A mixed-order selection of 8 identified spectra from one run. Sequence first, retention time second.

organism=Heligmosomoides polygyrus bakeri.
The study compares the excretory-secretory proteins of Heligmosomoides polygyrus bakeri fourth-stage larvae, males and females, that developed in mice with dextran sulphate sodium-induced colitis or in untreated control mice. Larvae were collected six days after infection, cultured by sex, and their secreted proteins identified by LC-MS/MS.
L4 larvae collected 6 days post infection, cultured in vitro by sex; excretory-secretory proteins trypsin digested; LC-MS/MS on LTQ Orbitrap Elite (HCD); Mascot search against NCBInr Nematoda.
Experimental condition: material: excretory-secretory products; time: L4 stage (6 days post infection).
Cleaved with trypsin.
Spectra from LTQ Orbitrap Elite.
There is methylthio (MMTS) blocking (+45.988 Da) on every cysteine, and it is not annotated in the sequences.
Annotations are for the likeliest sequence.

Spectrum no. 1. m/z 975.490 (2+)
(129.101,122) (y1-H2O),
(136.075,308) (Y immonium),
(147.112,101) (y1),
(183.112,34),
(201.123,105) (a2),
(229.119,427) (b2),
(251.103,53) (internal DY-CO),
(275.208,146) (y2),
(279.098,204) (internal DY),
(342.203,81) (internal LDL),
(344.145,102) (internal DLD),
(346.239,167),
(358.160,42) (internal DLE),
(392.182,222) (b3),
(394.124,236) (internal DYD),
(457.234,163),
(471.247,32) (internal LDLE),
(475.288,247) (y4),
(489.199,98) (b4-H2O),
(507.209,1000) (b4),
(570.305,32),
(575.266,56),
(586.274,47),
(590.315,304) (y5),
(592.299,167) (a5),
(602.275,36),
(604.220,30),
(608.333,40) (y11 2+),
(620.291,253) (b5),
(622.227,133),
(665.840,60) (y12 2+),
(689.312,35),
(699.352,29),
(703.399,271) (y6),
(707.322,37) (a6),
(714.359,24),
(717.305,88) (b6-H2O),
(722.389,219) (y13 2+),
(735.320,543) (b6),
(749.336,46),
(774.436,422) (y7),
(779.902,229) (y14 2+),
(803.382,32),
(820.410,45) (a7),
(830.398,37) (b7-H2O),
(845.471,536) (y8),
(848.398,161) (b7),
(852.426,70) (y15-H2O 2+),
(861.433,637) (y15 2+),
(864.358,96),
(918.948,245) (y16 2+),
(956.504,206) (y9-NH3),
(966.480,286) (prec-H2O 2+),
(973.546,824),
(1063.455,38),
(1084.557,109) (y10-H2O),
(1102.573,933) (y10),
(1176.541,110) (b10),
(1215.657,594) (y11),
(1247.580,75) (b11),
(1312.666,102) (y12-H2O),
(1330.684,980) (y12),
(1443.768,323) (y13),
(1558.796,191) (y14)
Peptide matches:
1) LDYDLDLEQAALDEAKK (high)
Elution time: 109.1 minutes

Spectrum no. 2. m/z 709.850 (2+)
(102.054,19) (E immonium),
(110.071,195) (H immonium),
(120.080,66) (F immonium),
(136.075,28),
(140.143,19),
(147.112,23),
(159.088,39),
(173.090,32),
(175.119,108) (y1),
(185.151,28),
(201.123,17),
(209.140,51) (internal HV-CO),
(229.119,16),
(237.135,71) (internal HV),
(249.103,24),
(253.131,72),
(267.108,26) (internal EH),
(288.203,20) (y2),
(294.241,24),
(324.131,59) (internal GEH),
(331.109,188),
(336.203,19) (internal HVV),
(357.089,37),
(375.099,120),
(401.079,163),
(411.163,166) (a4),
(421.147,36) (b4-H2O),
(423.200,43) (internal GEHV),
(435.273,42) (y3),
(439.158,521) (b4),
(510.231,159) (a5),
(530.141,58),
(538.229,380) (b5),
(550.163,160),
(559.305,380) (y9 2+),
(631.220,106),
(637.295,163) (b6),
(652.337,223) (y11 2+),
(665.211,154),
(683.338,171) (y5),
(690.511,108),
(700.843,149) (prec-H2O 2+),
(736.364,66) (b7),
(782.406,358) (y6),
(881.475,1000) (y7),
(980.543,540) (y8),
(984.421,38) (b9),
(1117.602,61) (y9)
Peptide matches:
1) DGEHVVVCVFLR (high)
Elution time: 171.1 minutes

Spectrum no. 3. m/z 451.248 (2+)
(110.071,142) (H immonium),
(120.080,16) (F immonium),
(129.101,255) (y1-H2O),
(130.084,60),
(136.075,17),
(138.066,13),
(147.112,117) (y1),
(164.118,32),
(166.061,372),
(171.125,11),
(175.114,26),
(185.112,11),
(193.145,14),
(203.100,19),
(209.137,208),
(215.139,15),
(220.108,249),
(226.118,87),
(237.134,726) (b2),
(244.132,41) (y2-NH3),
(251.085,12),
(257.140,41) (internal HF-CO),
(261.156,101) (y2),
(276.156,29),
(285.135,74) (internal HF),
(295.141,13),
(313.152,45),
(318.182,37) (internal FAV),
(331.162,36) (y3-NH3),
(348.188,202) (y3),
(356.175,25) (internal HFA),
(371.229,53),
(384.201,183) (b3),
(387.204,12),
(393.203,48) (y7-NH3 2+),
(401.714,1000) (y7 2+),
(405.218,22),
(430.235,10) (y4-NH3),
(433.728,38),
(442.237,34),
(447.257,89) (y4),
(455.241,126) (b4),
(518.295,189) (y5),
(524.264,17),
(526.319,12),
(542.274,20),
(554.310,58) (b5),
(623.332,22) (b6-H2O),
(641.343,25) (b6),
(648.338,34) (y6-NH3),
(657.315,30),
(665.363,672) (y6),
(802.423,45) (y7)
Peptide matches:
1) VHFAVSNK (high)
Elution time: 40.3 minutes

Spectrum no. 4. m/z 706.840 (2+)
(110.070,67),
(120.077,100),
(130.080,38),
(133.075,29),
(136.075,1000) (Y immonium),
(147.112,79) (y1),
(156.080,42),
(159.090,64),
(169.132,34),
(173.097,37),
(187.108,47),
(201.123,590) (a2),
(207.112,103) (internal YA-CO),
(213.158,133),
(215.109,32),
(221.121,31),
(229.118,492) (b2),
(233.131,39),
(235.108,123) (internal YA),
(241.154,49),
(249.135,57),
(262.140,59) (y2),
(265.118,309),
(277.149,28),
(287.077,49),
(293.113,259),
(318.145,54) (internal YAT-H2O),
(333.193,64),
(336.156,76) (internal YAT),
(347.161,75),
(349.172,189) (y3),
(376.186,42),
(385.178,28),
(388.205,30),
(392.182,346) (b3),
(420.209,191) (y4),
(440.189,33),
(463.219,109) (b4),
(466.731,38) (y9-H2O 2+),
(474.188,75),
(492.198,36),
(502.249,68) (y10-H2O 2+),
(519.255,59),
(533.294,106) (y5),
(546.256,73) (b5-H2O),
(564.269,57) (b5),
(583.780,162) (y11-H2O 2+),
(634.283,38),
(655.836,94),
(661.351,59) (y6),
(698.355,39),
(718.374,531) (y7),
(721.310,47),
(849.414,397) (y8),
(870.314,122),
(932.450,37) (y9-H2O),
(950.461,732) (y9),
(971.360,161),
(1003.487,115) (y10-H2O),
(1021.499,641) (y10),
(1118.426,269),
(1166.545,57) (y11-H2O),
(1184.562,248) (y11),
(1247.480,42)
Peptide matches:
1) DLYATMGQIASDK (high)
Elution time: 102.3 minutes

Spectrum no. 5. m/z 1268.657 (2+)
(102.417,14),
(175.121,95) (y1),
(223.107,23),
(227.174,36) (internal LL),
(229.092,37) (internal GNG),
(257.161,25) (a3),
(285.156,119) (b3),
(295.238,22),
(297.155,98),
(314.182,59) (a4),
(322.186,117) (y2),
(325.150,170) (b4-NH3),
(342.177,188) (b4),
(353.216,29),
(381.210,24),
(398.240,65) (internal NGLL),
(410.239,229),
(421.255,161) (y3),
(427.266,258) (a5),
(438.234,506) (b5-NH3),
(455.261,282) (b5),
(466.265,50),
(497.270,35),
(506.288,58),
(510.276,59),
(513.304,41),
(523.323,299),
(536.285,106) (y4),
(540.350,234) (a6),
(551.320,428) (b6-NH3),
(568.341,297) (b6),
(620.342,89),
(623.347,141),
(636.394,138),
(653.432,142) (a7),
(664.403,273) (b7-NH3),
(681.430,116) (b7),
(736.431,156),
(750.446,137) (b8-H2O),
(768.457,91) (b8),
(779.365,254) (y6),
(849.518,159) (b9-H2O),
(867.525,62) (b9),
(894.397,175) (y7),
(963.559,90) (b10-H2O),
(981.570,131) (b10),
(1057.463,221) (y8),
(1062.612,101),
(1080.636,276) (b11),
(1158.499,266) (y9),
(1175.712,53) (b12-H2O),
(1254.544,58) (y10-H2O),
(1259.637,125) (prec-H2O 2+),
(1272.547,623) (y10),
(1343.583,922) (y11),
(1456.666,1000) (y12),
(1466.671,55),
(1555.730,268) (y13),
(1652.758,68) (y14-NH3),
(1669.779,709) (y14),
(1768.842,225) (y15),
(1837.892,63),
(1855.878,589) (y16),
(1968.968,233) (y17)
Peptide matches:
1) LGNGLLLSVNVLANTYDNEDVFR (high)
Elution time: 164.2 minutes

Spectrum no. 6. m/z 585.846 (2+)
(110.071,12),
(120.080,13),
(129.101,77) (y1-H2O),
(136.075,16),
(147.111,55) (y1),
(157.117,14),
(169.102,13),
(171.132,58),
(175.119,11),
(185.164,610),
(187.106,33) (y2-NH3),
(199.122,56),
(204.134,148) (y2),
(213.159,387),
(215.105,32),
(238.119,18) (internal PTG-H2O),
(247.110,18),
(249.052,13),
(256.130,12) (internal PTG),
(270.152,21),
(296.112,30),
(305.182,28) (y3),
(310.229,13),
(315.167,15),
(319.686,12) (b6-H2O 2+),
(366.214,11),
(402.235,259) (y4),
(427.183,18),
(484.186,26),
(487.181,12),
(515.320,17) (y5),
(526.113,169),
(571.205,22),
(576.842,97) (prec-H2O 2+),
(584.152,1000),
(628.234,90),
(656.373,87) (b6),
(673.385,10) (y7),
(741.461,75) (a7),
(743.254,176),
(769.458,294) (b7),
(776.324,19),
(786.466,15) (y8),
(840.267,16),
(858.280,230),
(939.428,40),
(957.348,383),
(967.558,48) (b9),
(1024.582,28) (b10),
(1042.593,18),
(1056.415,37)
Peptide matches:
1) RLDISALPTGK (high)
Elution time: 79.5 minutes

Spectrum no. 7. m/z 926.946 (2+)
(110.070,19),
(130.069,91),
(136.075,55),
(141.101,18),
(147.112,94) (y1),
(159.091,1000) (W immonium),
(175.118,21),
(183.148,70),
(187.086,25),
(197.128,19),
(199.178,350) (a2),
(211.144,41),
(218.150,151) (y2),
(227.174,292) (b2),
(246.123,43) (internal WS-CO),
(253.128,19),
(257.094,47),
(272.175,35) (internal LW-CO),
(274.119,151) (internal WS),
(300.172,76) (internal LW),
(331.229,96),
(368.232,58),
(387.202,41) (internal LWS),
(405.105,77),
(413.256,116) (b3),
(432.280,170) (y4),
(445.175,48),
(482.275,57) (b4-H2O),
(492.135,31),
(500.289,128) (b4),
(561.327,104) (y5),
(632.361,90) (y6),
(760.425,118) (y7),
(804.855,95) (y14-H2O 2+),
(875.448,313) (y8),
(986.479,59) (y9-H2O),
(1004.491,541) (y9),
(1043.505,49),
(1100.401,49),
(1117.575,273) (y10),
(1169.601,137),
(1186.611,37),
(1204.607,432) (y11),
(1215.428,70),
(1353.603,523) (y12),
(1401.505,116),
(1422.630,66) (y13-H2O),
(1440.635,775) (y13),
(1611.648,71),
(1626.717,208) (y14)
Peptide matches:
1) LLWSCSLEDQAETLAK (high)
Elution time: 137.4 minutes

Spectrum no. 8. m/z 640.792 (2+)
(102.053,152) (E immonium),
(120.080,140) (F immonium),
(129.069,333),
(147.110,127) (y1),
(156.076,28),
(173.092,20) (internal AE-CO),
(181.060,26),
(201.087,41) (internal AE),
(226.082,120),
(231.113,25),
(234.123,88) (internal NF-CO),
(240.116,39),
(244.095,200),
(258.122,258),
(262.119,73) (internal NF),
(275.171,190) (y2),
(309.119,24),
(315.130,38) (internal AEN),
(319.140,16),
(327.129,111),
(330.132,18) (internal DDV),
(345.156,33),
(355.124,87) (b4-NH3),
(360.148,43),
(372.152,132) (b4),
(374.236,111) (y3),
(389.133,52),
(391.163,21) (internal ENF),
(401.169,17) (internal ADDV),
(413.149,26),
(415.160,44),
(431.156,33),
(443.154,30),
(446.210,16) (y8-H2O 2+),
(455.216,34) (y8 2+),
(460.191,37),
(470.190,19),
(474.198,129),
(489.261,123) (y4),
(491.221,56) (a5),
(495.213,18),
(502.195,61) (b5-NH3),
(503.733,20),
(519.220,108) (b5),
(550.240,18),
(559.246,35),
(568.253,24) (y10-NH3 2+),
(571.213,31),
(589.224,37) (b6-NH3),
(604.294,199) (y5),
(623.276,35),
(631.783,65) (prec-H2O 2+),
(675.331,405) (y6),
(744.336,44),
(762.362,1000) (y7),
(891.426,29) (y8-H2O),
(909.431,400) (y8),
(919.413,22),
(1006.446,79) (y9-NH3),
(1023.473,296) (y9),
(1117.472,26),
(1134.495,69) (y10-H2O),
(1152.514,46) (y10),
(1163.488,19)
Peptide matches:
1) GAENFSADDVQK (high)
Elution time: 46.4 minutes